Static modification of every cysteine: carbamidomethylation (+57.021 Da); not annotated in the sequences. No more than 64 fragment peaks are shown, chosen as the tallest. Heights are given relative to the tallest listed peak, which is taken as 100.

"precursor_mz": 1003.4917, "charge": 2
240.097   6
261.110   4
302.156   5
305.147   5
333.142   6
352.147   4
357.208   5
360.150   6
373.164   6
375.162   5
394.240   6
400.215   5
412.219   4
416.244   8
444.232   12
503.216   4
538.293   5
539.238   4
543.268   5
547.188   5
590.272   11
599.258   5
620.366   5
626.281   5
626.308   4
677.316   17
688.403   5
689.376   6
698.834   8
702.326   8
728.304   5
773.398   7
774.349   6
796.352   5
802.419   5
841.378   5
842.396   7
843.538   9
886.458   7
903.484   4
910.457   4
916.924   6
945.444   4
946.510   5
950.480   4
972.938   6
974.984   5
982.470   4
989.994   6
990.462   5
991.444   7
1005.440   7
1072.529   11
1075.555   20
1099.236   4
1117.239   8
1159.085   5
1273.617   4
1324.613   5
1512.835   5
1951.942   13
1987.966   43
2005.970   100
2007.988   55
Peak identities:
| m/z | ion |
|---|---|
| 677.316 | y6 |
| 903.484 | y8 +LI |
| 444.232 | b4 |
| 945.444 | b9 |
| 886.458 | y8-NH3 |
| 728.304 | b7-NH3 |
| 841.378 | b8-NH3 |
Candidate: QMAIDADLSTGLISQDEAK
Assignment confidence: 0.90
PTMs: none; Molecular formula: C83H140N22O33S; Theoretical neutral mass: 2004.9674 Da; Precursor mass error: +0.7 ppm; Explained intensity: 9%; Backbone bonds with an ion: 4 of 18; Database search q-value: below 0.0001; From protein: Flagellar biosynthesis protein FlhA (flhA, Q03845); Residues: 169-187; Precursor neutral mass: 2004.969 Da; Stretches of unproven order: Q1-I4, D5-S9, T10-G11, S14-K19

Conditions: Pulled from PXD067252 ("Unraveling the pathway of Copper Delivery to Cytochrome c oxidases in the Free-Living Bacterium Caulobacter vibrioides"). The sample analysed here came from Caulobacter vibrioides NA1000. Conditions of this sample: strain: NA1000; material: whole cells. Proteins were cut into peptides with trypsin. What were the spectra measured on? timsTOF Pro.